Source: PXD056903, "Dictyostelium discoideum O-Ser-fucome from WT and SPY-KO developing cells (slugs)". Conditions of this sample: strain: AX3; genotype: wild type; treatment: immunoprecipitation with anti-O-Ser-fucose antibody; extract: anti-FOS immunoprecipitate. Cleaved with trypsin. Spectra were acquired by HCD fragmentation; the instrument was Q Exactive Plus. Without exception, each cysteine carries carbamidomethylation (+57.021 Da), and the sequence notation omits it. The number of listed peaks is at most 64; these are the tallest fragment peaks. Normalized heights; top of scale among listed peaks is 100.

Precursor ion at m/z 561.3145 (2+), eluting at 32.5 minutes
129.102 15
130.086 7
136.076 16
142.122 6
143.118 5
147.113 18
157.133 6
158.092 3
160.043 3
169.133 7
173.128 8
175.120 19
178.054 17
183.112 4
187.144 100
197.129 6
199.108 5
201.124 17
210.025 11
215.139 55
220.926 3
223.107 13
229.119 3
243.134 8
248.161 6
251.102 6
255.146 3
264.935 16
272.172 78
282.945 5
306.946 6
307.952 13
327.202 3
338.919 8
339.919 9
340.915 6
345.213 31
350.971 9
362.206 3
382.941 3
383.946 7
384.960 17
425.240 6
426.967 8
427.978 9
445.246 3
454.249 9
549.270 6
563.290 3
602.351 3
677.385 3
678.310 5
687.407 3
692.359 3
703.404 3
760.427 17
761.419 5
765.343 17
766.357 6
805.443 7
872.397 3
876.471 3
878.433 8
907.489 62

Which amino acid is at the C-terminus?
Lysine, K.

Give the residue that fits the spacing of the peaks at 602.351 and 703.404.
With a residue mass of 101.048, threonine (T) matches the gap of 101.053.

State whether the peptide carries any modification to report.
Modifications to report: none.

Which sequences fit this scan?
TIFGTSGLPTK 99%

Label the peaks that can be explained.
[(147.11, "y1+"), (248.16, "y2+"), (345.21, "y3+"), (602.35, "y6+"), (703.40, "y7+"), (760.43, "y8+"), (907.49, "y9+"), (454.25, "y9++"), (215.14, "b2+"), (362.21, "b3+"), (129.10, "y1-H2O+"), (130.09, "y1-NH3+"), (327.20, "y3-H2O+"), (445.25, "y9-H2O++"), (197.13, "b2-H2O+"), (187.14, "a2+"), (199.11, "internal PT")]

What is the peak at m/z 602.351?
Ion: y6+. m/z: 602.351. Corresponds to the last 6 residues (SGLPTK), charge 1+.

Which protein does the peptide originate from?
Epidermal growth factor receptor substrate 15 homolog (eps15, Q54KI4), residues 141 to 151.

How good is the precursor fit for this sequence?
We calculate m/z 561.3137, so the error is +1.4 ppm.